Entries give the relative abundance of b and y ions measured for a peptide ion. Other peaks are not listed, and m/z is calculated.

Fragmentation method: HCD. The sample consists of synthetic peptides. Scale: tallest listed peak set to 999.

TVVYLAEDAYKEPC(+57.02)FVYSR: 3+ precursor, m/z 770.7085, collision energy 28
175.119 39 y1
201.123 999 b2
262.151 30 y2
300.192 363 b3
416.195 15 y6++
425.214 95 y3
463.255 92 b4
464.721 128 y7++
524.283 51 y4
576.339 35 b5
593.290 70 y9++
647.376 19 b6
671.351 63 y5
674.821 73 y10++
710.340 99 y11++
767.853 157 y12++
831.382 45 y6
832.375 270 y13++
867.893 645 y14++
924.435 539 y15++
928.435 557 y7
962.483 29 b9
1005.967 754 y16++
1055.501 983 y17++
1057.477 249 y8
1105.035 23 y18++
1185.572 147 y9
1348.635 75 y10
1382.684 25 b12
1419.673 45 y11
1534.699 28 y12

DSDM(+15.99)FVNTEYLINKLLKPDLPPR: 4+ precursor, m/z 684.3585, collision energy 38
175.119 145 y1
203.066 53 b2
272.172 67 y2
318.093 49 b3
347.698 182 y6++
369.224 390 y3
411.745 44 y7++
465.129 39 b4
482.309 999 y4
588.877 73 y10++
597.336 146 y5
637.375 48 y16+++
645.898 150 y11++
694.388 833 y6
702.440 160 y12++
758.982 169 y13++
822.483 284 y7
840.514 165 y14++
905.035 66 y15++
935.567 335 y8
1048.651 224 y9
1176.746 67 y10
1290.789 143 y11
1403.873 51 y12

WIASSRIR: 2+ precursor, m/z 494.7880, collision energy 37
175.119 591 y1
288.203 127 y2
300.171 216 b2
309.688 28 y5++
345.206 95 y6++
371.208 35 b3
401.748 260 y7++
531.336 105 y4
618.368 242 y5
689.405 999 y6
701.373 154 b6
802.489 321 y7
814.457 29 b7

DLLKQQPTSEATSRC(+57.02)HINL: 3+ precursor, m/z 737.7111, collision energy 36
132.102 67 y1
229.118 999 b2
246.145 208 y2
342.202 157 b3
363.711 27 b6++
462.761 44 b8++
470.297 39 b4
496.288 42 y4
536.272 28 y9++
598.356 219 b5
644.309 34 y11++
726.414 287 b6
743.359 199 y13++
778.407 54 b14++
807.389 30 y14++
812.420 39 y6
858.423 73 b15++
871.418 60 y15++
899.452 126 y7
926.952 229 b16++
935.465 59 y16++
983.494 48 b17++
992.007 36 y17++
1000.499 201 y8
1071.536 171 y9
1200.579 75 y10
1287.611 103 y11
1388.659 29 y12
1485.711 102 y13

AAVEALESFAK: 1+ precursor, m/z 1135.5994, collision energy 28
147.113 57 y1
218.150 81 y2
242.150 100 b3
365.218 193 y3
371.193 329 b4
442.230 599 b5
452.250 999 y4
555.314 571 b6
581.293 535 y5
684.356 414 b7
694.377 316 y6
765.414 425 y7
771.388 483 b8
894.457 185 y8
918.457 138 b9
989.494 166 b10
993.525 86 y9

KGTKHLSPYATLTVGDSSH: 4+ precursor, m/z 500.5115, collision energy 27
156.077 337 y1
243.109 69 y2
301.132 119 y6++
330.141 110 y3
333.208 23 b6++
351.656 56 y7++
376.724 44 b7++
415.266 17 b4
445.168 118 y4
466.930 76 b13+++
494.241 300 y10++
502.189 999 y5
506.782 55 b9++
542.301 213 b10++
592.825 640 b11++
601.258 290 y6
605.307 38 y17+++
649.367 328 b12++
699.891 326 b13++
702.305 194 y7
752.441 24 b7

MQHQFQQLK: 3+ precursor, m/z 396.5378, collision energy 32
147.113 999 y1
260.197 409 y2
388.255 187 y3
397.165 205 b3
464.754 217 y7++
516.314 148 y4
525.224 147 b4
663.382 319 y5
791.441 288 y6

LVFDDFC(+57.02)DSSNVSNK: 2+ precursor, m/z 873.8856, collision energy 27
147.113 103 y1
213.160 999 b2
261.156 219 y2
348.188 859 y3
360.228 95 b3
447.256 182 y4
475.255 102 b4
505.714 34 y9++
561.299 166 y5
579.248 55 y10++
590.282 153 b5
636.762 18 y11++
648.331 226 y6
735.363 416 y7
737.350 59 b6
767.809 398 y13++
817.344 41 y14++
850.390 593 y8
897.381 30 b7
1010.421 979 y9
1012.408 59 b8
1099.440 17 b9
1157.489 598 y10
1186.472 17 b10
1272.516 542 y11
1300.515 27 b11
1387.543 715 y12
1399.583 94 b12
1534.611 971 y13
1633.680 37 y14

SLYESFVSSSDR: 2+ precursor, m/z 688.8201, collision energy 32
175.119 207 y1
201.123 403 b2
290.146 28 y2
325.659 4 y6++
364.187 173 b3
377.178 72 y3
399.193 32 y7++
442.709 5 y8++
464.210 168 y4
493.229 53 b4
551.242 721 y5
580.261 59 b5
588.762 16 y10++
650.310 572 y6
727.330 13 b6
797.379 423 y7
884.411 999 y8
1013.453 592 y9
1176.517 466 y10

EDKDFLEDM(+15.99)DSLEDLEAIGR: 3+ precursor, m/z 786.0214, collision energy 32
175.119 700 y1
232.140 313 y2
345.224 303 y3
416.262 474 y4
508.275 186 y9++
545.304 576 y5
658.388 539 y6
748.351 217 b6
773.415 820 y7
902.458 999 y8
992.421 178 b8
992.446 178 y17++
1015.542 515 y9
1102.574 258 y10
1217.601 294 y11